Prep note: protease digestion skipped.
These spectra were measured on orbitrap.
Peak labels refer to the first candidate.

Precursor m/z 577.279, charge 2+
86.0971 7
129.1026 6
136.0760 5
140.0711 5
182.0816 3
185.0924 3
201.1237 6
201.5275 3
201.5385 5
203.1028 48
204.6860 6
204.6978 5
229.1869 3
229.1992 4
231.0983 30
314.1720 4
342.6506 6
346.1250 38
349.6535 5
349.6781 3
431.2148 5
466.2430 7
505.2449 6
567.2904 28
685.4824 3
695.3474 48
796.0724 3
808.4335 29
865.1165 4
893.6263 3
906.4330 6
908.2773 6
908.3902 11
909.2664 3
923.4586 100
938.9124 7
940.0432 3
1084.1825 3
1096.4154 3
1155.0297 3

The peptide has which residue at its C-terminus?
Tyrosine, symbol Y.

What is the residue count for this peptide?
It contains 9 residues.

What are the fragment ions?
y1 +Y = 182.0816; y3 +RQ = 466.2430; y4 +T = 567.2904; y5 +Q = 695.3474; y6 +I = 808.4335; y7 +D = 923.4586; b2 +TE = 231.0983; b3 +D = 346.1250; y7-NH3 = 906.4330; a2 = 203.1028; immonium L/I = 86.0971; immonium Y = 136.0760

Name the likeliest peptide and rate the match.
TEDIQTRQY (high, 99%)

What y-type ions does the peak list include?
y1, y3, y4, y5, y6 and y7.

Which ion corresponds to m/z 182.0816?
m/z 182.0816 corresponds to y1, i.e. the last residue (Y), charge 1+.

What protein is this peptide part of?
SRSF protein kinase 1 (SRPK1, Q96SB4), residues 509 to 517 (shared; other genes: 2).

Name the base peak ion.
The peak at m/z 923.4586 belongs to y7, i.e. the last 7 residues (DIQTRQY), charge 1+.